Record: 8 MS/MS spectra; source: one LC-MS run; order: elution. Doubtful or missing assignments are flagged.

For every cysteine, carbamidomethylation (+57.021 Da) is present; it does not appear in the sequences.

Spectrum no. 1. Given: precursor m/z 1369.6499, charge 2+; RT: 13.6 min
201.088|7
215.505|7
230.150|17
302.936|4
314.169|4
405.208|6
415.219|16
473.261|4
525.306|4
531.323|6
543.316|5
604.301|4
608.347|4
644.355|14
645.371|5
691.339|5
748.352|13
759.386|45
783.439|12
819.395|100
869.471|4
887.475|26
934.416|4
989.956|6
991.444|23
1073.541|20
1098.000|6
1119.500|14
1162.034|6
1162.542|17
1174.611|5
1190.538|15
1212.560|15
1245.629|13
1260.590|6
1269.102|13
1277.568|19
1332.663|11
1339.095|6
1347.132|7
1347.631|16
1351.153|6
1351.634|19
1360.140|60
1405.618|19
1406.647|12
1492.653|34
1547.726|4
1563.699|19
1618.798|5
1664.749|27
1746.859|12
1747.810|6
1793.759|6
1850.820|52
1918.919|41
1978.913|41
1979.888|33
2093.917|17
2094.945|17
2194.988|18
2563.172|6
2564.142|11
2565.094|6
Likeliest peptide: AELTKTDKGETASGASAQGDAGSAQTER as its M+1 isotope
Probability correct: 99%
Lower-ranked matches: n/a
Formula: C108H181N35O48
Calculated mass: 2736.2798 Da
Species: Frankia alni
Order not fixed by the main ion series: A1-E2, G14-A15, A24-Q25, T26-E27
Assigned peaks:
201.088|7 <b2+>
215.505|7 <none>
230.150|17 <int. TK>
302.936|4 <none>
314.169|4 <b3+>
405.208|6 <y3+>
415.219|16 <b4+>
473.261|4 <none>
525.306|4 <b5-H2O+>
531.323|6 <none>
543.316|5 <b5+>
604.301|4 <y5+>
608.347|4 <none>
644.355|14 <b6+>
645.371|5 <none>
691.339|5 <y6+>
748.352|13 <y7+>
759.386|45 <b7+>
783.439|12 <none>
819.395|100 <y8+>
869.471|4 <b8-H2O+>
887.475|26 <b8+>
934.416|4 <y9+>
989.956|6 <y21++>
991.444|23 <y10+>
1073.541|20 <b10+>
1098.000|6 <y23++>
1119.500|14 <y11+>
1162.034|6 <y24++>
1162.542|17 <y24++ isotope>
1174.611|5 <b11+>
1190.538|15 <y12+>
1212.560|15 <y25++>
1245.629|13 <b12+>
1260.590|6 <y26-NH3++>
1269.102|13 <y26++>
1277.568|19 <y13+>
1332.663|11 <b13+>
1339.095|6 <none>
1347.132|7 <none>
1347.631|16 <none>
1351.153|6 <none>
1351.634|19 <none>
1360.140|60 <parent-H2O++>
1405.618|19 <y15+>
1406.647|12 <none>
1492.653|34 <y16+>
1547.726|4 <b16+>
1563.699|19 <y17+>
1618.798|5 <b17+>
1664.749|27 <y18+>
1746.859|12 <b18+>
1747.810|6 <none>
1793.759|6 <y19+>
1850.820|52 <y20+>
1918.919|41 <b20+>
1978.913|41 <y21+>
1979.888|33 <none>
2093.917|17 <y22+>
2094.945|17 <none>
2194.988|18 <y23+>
2563.172|6 <b27+>
2564.142|11 <none>
2565.094|6 <none>

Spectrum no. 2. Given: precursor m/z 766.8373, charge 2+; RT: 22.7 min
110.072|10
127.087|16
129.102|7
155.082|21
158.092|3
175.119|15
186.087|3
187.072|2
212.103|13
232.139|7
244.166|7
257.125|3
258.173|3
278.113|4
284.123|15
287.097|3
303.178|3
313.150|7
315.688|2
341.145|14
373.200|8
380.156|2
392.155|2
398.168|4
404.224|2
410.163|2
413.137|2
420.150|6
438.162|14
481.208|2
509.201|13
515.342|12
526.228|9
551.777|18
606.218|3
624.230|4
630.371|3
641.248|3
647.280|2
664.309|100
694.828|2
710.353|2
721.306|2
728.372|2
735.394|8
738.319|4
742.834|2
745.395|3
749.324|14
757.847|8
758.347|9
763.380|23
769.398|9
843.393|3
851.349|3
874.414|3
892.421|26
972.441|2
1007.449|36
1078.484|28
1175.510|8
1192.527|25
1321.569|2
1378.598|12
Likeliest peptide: GPGENADEVP[Oxidation]M[Oxidation]TAGR
Probability correct: 90%
Lower-ranked matches: n/a
Formula: C60H97N19O26S
Calculated mass: 1531.6573 Da
Species: Frankia alni
Order not fixed by the main ion series: P10-M11
Assigned peaks:
110.072|10 <none>
127.087|16 <a2+>
129.102|7 <none>
155.082|21 <b2+>
158.092|3 <y1-NH3+>
175.119|15 <y1+>
186.087|3 <int. NA>
187.072|2 <int. GE>
212.103|13 <b3+>
232.139|7 <y2+>
244.166|7 <none>
257.125|3 <none>
258.173|3 <none>
278.113|4 <none>
284.123|15 <int. PGE>
287.097|3 <none>
303.178|3 <y3+>
313.150|7 <a4+>
315.688|2 <none>
341.145|14 <b4+>
373.200|8 <none>
380.156|2 <none>
392.155|2 <none>
398.168|4 <int. PGEN>
404.224|2 <y4+>
410.163|2 <none>
413.137|2 <none>
420.150|6 <none>
438.162|14 <b5-NH3+>
481.208|2 <none>
509.201|13 <b6-NH3+>
515.342|12 <none>
526.228|9 <b6+>
551.777|18 <none>
606.218|3 <none>
624.230|4 <b7-NH3+>
630.371|3 <none>
641.248|3 <b7+>
647.280|2 <y6-NH3+>
664.309|100 <y6+>
694.828|2 <none>
710.353|2 <none>
721.306|2 <none>
728.372|2 <none>
735.394|8 <none>
738.319|4 <y14++>
742.834|2 <none>
745.395|3 <none>
749.324|14 <none>
757.847|8 <none>
758.347|9 <none>
763.380|23 <y7+>
769.398|9 <none>
843.393|3 <none>
851.349|3 <b9-H2O+>
874.414|3 <y8-H2O+>
892.421|26 <y8+>
972.441|2 <none>
1007.449|36 <y9+>
1078.484|28 <y10+>
1175.510|8 <y11-NH3+>
1192.527|25 <y11+>
1321.569|2 <y12+>
1378.598|12 <y13+>

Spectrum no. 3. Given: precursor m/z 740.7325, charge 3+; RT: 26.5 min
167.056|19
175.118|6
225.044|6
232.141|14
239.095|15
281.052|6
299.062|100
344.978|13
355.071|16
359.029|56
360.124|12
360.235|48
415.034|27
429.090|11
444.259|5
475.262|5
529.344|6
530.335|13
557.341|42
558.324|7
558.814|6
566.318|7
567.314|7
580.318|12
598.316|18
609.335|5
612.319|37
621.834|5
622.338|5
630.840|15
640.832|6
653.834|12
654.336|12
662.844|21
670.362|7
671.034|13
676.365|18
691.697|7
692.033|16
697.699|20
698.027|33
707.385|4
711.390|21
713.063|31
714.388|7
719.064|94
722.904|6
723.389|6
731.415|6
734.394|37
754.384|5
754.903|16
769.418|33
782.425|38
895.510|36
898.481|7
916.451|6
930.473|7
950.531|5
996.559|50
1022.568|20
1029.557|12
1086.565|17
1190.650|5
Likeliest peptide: RSTVIPDM[Oxidation]LGHTIAVHDGRK as its M+1 isotope
Probability correct: 99%
Lower-ranked matches: n/a
Formula: C94H159N31O29S
Calculated mass: 2218.1641 Da
Species: Frankia alni
Order not fixed by the main ion series: R1-V4, P6-D7, G18-K20
Assigned peaks:
167.056|19 <none>
175.118|6 <none>
225.044|6 <none>
232.141|14 <none>
239.095|15 <none>
281.052|6 <none>
299.062|100 <none>
344.978|13 <none>
355.071|16 <none>
359.029|56 <none>
360.124|12 <int. PDM[Oxidation]>
360.235|48 <y3+>
415.034|27 <none>
429.090|11 <none>
444.259|5 <b4+>
475.262|5 <y4+>
529.344|6 <a5+>
530.335|13 <none>
557.341|42 <b5+>
558.324|7 <none>
558.814|6 <none>
566.318|7 <none>
567.314|7 <y10++>
580.318|12 <none>
598.316|18 <none>
609.335|5 <none>
612.319|37 <y5+>
621.834|5 <none>
622.338|5 <none>
630.840|15 <none>
640.832|6 <none>
653.834|12 <b12-H2O++>
654.336|12 <b12-NH3++>
662.844|21 <b12++>
670.362|7 <none>
671.034|13 <none>
676.365|18 <none>
691.697|7 <none>
692.033|16 <none>
697.699|20 <none>
698.027|33 <none>
707.385|4 <none>
711.390|21 <y6+>
713.063|31 <none>
714.388|7 <none>
719.064|94 <parent-CH4SO+++>
722.904|6 <none>
723.389|6 <none>
731.415|6 <none>
734.394|37 <parent-H2O+++>
754.384|5 <none>
754.903|16 <b14++>
769.418|33 <b7+>
782.425|38 <y7+>
895.510|36 <y8+>
898.481|7 <none>
916.451|6 <b8+>
930.473|7 <b17++>
950.531|5 <none>
996.559|50 <y9+>
1022.568|20 <b10-CH4SO+>
1029.557|12 <b9+>
1086.565|17 <b10+>
1190.650|5 <y11+>

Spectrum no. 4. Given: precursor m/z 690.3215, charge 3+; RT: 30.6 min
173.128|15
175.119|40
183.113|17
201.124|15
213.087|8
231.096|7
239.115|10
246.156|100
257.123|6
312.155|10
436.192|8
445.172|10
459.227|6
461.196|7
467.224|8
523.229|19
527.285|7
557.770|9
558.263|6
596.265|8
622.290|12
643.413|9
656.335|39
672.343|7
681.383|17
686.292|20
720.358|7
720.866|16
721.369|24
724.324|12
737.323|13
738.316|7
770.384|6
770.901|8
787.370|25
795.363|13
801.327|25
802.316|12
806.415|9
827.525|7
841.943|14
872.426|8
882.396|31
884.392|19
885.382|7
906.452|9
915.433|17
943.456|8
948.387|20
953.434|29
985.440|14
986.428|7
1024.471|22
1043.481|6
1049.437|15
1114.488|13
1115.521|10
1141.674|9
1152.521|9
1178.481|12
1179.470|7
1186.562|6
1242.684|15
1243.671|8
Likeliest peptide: RLEQEMQQAASAQEYER as its M+2 isotope
Probability correct: 65%
Lower-ranked matches: RLEQEMQQ[Deamidated]AASAQEYER as its M+1 isotope (confidence 20%)
Either deamidation, or the instrument picked a heavier isotope.
Species: Frankia alni
Assigned peaks (best match):
173.128|15 <none>
175.119|40 <y1+>
183.113|17 <none>
201.124|15 <none>
213.087|8 <none>
231.096|7 <none>
239.115|10 <none>
246.156|100 <none>
257.123|6 <none>
312.155|10 <none>
436.192|8 <none>
445.172|10 <none>
459.227|6 <none>
461.196|7 <none>
467.224|8 <y3+>
523.229|19 <none>
527.285|7 <b4+>
557.770|9 <b9++>
558.263|6 <none>
596.265|8 <y4+>
622.290|12 <none>
643.413|9 <none>
656.335|39 <b5+>
672.343|7 <none>
681.383|17 <none>
686.292|20 <none>
720.358|7 <none>
720.866|16 <none>
721.369|24 <none>
724.324|12 <y5+>
737.323|13 <none>
738.316|7 <none>
770.384|6 <none>
770.901|8 <none>
787.370|25 <b6+>
795.363|13 <y6+>
801.327|25 <none>
802.316|12 <none>
806.415|9 <none>
827.525|7 <none>
841.943|14 <none>
872.426|8 <none>
882.396|31 <y7+>
884.392|19 <none>
885.382|7 <none>
906.452|9 <none>
915.433|17 <b7+>
943.456|8 <none>
948.387|20 <none>
953.434|29 <y8+>
985.440|14 <none>
986.428|7 <none>
1024.471|22 <y9+>
1043.481|6 <b8+>
1049.437|15 <none>
1114.488|13 <none>
1115.521|10 <none>
1141.674|9 <none>
1152.521|9 <y10+>
1178.481|12 <none>
1179.470|7 <none>
1186.562|6 <none>
1242.684|15 <none>
1243.671|8 <none>

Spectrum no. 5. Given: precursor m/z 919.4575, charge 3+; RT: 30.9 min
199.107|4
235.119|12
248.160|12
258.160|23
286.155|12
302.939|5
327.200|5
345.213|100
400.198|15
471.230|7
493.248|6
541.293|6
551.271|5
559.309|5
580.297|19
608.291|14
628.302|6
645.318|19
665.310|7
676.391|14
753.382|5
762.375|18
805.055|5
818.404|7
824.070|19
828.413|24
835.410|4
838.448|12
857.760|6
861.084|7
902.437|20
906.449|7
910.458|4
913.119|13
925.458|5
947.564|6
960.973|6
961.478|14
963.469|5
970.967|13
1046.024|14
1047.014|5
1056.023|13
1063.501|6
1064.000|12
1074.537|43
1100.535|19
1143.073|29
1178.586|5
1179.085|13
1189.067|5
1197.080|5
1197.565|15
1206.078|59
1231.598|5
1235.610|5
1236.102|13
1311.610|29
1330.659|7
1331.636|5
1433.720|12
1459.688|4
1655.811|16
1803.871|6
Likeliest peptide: WVNAHGGIAGHPVEVISRDDQGDPTK as its M+1 isotope
Probability correct: 99%
Lower-ranked matches: n/a
Formula: C119H183N37O39
Calculated mass: 2754.3474 Da
Species: Frankia alni
Order not fixed by the main ion series: W1-V2, G7-I8, P12-V13, I16-D20, Q21-D23, T25-K26
Assigned peaks:
199.107|4 <int. PT>
235.119|12 <int. HP>
248.160|12 <y2+>
258.160|23 <a2+>
286.155|12 <b2+>
302.939|5 <none>
327.200|5 <y3-H2O+>
345.213|100 <y3+>
400.198|15 <b3+>
471.230|7 <b4+>
493.248|6 <none>
541.293|6 <none>
551.271|5 <none>
559.309|5 <none>
580.297|19 <a5+>
608.291|14 <b5+>
628.302|6 <y6-NH3+>
645.318|19 <y6+>
665.310|7 <b6+>
676.391|14 <none>
753.382|5 <none>
762.375|18 <none>
805.055|5 <none>
818.404|7 <b8-NH3+>
824.070|19 <y24+++>
828.413|24 <y15++>
835.410|4 <b8+>
838.448|12 <none>
857.760|6 <none>
861.084|7 <none>
902.437|20 <none>
906.449|7 <b9+>
910.458|4 <none>
913.119|13 <parent-H2O+++>
925.458|5 <y17++>
947.564|6 <none>
960.973|6 <y18++>
961.478|14 <y18++ isotope>
963.469|5 <b10+>
970.967|13 <none>
1046.024|14 <y20++>
1047.014|5 <b20-H2O++>
1056.023|13 <b20++>
1063.501|6 <none>
1064.000|12 <none>
1074.537|43 <y21++>
1100.535|19 <b11+>
1143.073|29 <y22++>
1178.586|5 <y23++>
1179.085|13 <y23++ isotope>
1189.067|5 <none>
1197.080|5 <b23-H2O++>
1197.565|15 <b23-NH3++>
1206.078|59 <b23++>
1231.598|5 <y11+>
1235.610|5 <y24++>
1236.102|13 <y24++ isotope>
1311.610|29 <none>
1330.659|7 <y12+>
1331.636|5 <none>
1433.720|12 <none>
1459.688|4 <y13+>
1655.811|16 <y15+>
1803.871|6 <none>

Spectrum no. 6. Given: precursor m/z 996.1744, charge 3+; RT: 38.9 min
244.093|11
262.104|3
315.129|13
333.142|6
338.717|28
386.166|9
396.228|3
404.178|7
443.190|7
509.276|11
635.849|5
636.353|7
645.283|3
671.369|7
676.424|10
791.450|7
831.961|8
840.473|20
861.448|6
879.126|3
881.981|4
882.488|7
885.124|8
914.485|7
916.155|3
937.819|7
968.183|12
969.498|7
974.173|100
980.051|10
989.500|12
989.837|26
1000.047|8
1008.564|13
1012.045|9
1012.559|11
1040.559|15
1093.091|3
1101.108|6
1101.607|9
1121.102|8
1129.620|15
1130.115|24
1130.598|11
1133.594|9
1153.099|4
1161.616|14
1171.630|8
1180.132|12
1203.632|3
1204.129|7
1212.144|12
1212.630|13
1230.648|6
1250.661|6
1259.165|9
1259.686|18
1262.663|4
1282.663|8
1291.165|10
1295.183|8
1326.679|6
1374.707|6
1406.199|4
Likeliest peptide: SSSAAGTTGGQGPVM[Oxidation]PQIAPRPEDVVFRR as its M+2 isotope
Probability correct: 98%
Lower-ranked matches: n/a
Formula: C126H206N40O42S
Calculated mass: 2983.4934 Da
Species: Frankia alni
Order not fixed by the main ion series: G9-Q11, P13-M15, P16-I18, P20-R21, P22-E23, V25-R29
Assigned peaks:
244.093|11 <b3-H2O+>
262.104|3 <b3+>
315.129|13 <b4-H2O+>
333.142|6 <b4+>
338.717|28 <y5++>
386.166|9 <b5-H2O+>
396.228|3 <y6++>
404.178|7 <b5+>
443.190|7 <b6-H2O+>
509.276|11 <y8++>
635.849|5 <y10++>
636.353|7 <y10++ isotope>
645.283|3 <b8-H2O+>
671.369|7 <y11++>
676.424|10 <y5+>
791.450|7 <y6+>
831.961|8 <y14-NH3++>
840.473|20 <y14++>
861.448|6 <none>
879.126|3 <none>
881.981|4 <none>
882.488|7 <none>
885.124|8 <none>
914.485|7 <none>
916.155|3 <none>
937.819|7 <none>
968.183|12 <none>
969.498|7 <none>
974.173|100 <parent-CH4SO+++>
980.051|10 <y17-CH4SO++>
989.500|12 <parent-H2O+++>
989.837|26 <parent-NH3+++>
1000.047|8 <none>
1008.564|13 <y18-CH4SO++>
1012.045|9 <y17++>
1012.559|11 <none>
1040.559|15 <y18++>
1093.091|3 <none>
1101.108|6 <none>
1101.607|9 <none>
1121.102|8 <none>
1129.620|15 <none>
1130.115|24 <none>
1130.598|11 <none>
1133.594|9 <none>
1153.099|4 <y21-NH3++>
1161.616|14 <y21++>
1171.630|8 <none>
1180.132|12 <y22-CH4SO++>
1203.632|3 <y22-NH3++>
1204.129|7 <y22-NH3++ isotope>
1212.144|12 <y22++>
1212.630|13 <none>
1230.648|6 <none>
1250.661|6 <none>
1259.165|9 <y24-CH4SO++>
1259.686|18 <none>
1262.663|4 <y23++>
1282.663|8 <y24-NH3++>
1291.165|10 <y24++>
1295.183|8 <none>
1326.679|6 <y25++>
1374.707|6 <none>
1406.199|4 <none>

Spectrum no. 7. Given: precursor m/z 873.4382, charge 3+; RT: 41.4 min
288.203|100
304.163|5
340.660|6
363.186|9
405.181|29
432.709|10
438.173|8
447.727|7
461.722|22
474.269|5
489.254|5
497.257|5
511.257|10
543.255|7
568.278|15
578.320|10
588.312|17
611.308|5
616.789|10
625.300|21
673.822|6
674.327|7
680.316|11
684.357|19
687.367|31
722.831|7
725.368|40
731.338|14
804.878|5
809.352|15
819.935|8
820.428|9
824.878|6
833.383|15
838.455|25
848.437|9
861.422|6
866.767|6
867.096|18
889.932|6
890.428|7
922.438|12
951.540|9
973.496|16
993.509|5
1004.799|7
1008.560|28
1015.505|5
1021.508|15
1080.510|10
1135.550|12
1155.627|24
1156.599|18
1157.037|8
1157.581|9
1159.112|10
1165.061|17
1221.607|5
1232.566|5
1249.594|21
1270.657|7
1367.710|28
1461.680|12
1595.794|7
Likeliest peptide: ERQEHELVNNPDFGLLHNADLR as its M+2 isotope
Probability correct: 95%
Lower-ranked matches: n/a
Formula: C112H174N36O37
Calculated mass: 2615.2841 Da
Species: Frankia alni
Order not fixed by the main ion series: E1-E4, A19-D20
Assigned peaks:
288.203|100 <y2+>
304.163|5 <none>
340.660|6 <b5++>
363.186|9 <y6++>
405.181|29 <b6++>
432.709|10 <none>
438.173|8 <int. HNAD>
447.727|7 <none>
461.722|22 <b7++>
474.269|5 <y4+>
489.254|5 <none>
497.257|5 <none>
511.257|10 <b8++>
543.255|7 <b4+>
568.278|15 <b9++>
578.320|10 <y10++>
588.312|17 <y5+>
611.308|5 <none>
616.789|10 <b10-NH3++>
625.300|21 <b10++>
673.822|6 <b11++>
674.327|7 <b11++ isotope>
680.316|11 <b5+>
684.357|19 <y12++>
687.367|31 <none>
722.831|7 <b12-NH3++>
725.368|40 <y6+>
731.338|14 <b12++>
804.878|5 <b13++>
809.352|15 <b6+>
819.935|8 <none>
820.428|9 <none>
824.878|6 <b14-NH3++>
833.383|15 <b14++>
838.455|25 <y7+>
848.437|9 <none>
861.422|6 <none>
866.767|6 <parent-H2O+++>
867.096|18 <parent-NH3+++>
889.932|6 <b15++>
890.428|7 <b15++ isotope>
922.438|12 <b7+>
951.540|9 <y8+>
973.496|16 <none>
993.509|5 <a8+>
1004.799|7 <none>
1008.560|28 <y9+>
1015.505|5 <none>
1021.508|15 <b8+>
1080.510|10 <none>
1135.550|12 <b9+>
1155.627|24 <y10+>
1156.599|18 <none>
1157.037|8 <none>
1157.581|9 <none>
1159.112|10 <none>
1165.061|17 <b20++>
1221.607|5 <b21++>
1232.566|5 <b10-NH3+>
1249.594|21 <b10+>
1270.657|7 <y11+>
1367.710|28 <y12+>
1461.680|12 <b12+>
1595.794|7 <y14+>

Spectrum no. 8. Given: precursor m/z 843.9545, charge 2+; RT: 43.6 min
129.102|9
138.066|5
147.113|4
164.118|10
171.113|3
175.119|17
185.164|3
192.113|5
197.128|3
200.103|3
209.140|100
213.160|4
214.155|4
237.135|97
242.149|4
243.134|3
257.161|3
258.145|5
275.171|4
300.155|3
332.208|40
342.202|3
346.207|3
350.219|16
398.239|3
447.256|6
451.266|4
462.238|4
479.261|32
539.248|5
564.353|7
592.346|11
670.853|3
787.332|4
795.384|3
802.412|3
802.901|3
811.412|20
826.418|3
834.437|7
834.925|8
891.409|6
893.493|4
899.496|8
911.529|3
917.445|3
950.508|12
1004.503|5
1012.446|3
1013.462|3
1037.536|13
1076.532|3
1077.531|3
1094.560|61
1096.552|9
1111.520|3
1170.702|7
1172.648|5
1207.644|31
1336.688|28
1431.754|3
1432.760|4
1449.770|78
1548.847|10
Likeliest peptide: HVLEIGSGGYNASLLR as its M+1 isotope
Probability correct: 99%
Lower-ranked matches: n/a
Formula: C74H120N22O23
Calculated mass: 1684.8897 Da
Species: Frankia alni
Order not fixed by the main ion series: G9-L15
Assigned peaks:
129.102|9 <none>
138.066|5 <none>
147.113|4 <none>
164.118|10 <none>
171.113|3 <int. IG>
175.119|17 <y1+>
185.164|3 <int. VL-CO>
192.113|5 <none>
197.128|3 <none>
200.103|3 <none>
209.140|100 <a2+>
213.160|4 <int. VL>
214.155|4 <none>
237.135|97 <b2+>
242.149|4 <none>
243.134|3 <int. LE>
257.161|3 <none>
258.145|5 <int. IGS>
275.171|4 <none>
300.155|3 <int. EIG>
332.208|40 <b3-H2O+>
342.202|3 <int. VLE>
346.207|3 <none>
350.219|16 <b3+>
398.239|3 <none>
447.256|6 <none>
451.266|4 <a4+>
462.238|4 <none>
479.261|32 <b4+>
539.248|5 <none>
564.353|7 <a5+>
592.346|11 <b5+>
670.853|3 <none>
787.332|4 <none>
795.384|3 <none>
802.412|3 <none>
802.901|3 <none>
811.412|20 <none>
826.418|3 <none>
834.437|7 <none>
834.925|8 <none>
891.409|6 <none>
893.493|4 <y8+>
899.496|8 <none>
911.529|3 <none>
917.445|3 <none>
950.508|12 <y9+>
1004.503|5 <none>
1012.446|3 <none>
1013.462|3 <none>
1037.536|13 <y10+>
1076.532|3 <none>
1077.531|3 <y11-NH3+>
1094.560|61 <y11+>
1096.552|9 <none>
1111.520|3 <none>
1170.702|7 <none>
1172.648|5 <none>
1207.644|31 <y12+>
1336.688|28 <y13+>
1431.754|3 <y14-H2O+>
1432.760|4 <y14-H2O+ isotope>
1449.770|78 <y14+>
1548.847|10 <y15+>

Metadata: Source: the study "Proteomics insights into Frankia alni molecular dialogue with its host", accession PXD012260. Species sampled: Frankia alni ACN14a. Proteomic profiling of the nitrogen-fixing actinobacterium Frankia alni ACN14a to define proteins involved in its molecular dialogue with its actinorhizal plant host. Proteins briefly run into SDS-PAGE, excised as a single band, trypsin-digested; peptides analysed by nanoLC-MS/MS on a Q Exactive HF. The sample: strain: ACN14a. Proteins were digested with trypsin.